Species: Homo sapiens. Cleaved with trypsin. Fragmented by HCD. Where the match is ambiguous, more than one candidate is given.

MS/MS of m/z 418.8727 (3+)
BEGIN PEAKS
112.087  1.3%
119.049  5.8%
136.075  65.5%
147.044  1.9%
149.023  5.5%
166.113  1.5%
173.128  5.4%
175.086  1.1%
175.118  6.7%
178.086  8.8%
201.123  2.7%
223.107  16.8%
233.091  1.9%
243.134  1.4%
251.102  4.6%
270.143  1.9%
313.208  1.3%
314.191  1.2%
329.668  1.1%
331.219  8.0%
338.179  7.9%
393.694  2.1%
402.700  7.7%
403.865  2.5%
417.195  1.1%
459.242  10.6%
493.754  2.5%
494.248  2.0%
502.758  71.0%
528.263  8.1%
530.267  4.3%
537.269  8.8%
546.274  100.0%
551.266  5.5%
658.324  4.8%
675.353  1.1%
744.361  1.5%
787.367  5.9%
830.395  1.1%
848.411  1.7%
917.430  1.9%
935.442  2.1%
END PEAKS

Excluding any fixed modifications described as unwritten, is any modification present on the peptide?
No, nothing to report.

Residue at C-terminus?
Arginine [R].

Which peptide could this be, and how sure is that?
YSSLEQSERR
Match probability: 99%

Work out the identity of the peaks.
546.274 [y9²⁺], 502.758 [y8²⁺], 136.075 [imm. Y], 223.107 [a2], 459.242 [y7²⁺], 537.269 [y9-H2O²⁺], 331.219 [y2], 338.179 [y5²⁺], 402.700 [y6²⁺], 175.118 [y1], 787.367 [y6-NH3], 173.128 [SL-CO internal], 658.324 [y5-NH3], 251.102 [b2], 530.267 [y4-NH3], 201.123 [SL internal], 493.754 [y8-H2O²⁺], 393.694 [y6-H2O²⁺], 494.248 [y8-NH3²⁺], 233.091 [b2-H2O], 166.113 [y2²⁺], 243.134 [LE internal], 313.208 [y2-H2O], 112.087 [imm. R-NH3], 314.191 [y2-NH3], 675.353 [y5], 329.668 [y5-NH3²⁺], 417.195 [SSLE internal]